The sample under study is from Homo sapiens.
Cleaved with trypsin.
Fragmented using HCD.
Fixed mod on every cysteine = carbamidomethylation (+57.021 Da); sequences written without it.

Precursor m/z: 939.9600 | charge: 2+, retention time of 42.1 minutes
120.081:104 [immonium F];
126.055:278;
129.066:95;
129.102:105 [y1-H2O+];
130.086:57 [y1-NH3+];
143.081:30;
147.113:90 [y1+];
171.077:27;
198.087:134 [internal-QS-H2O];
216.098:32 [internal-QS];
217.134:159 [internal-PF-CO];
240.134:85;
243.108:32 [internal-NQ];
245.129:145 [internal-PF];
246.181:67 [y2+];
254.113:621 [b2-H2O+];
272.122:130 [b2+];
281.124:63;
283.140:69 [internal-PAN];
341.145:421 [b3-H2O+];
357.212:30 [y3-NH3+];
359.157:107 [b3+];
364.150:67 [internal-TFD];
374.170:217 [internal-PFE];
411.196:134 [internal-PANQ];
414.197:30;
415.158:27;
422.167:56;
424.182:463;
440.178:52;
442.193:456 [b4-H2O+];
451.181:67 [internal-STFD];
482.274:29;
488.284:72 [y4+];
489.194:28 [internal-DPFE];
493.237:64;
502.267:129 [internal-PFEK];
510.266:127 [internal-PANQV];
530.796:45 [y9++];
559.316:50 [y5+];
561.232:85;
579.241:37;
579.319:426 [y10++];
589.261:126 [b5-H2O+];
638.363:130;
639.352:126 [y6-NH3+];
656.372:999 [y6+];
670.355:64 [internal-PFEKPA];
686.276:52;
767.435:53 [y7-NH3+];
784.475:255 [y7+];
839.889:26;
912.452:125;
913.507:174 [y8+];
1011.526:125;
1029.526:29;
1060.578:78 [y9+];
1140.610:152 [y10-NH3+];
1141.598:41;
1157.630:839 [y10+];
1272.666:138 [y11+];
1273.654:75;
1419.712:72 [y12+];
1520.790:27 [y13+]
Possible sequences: {"(ac)-TQSTFDPFEKPANQVK": "near certain, 99%"}
PTMs: acetylation on the N-terminus | Mass error: -5.6 ppm | Matched intensity: 78% | Bond coverage: 13 of 15 | Source protein: Cyclin-dependent kinase 14 (CDK14, O94921) | Protein positions: 76-91 | Observed mass: 1877.905 Da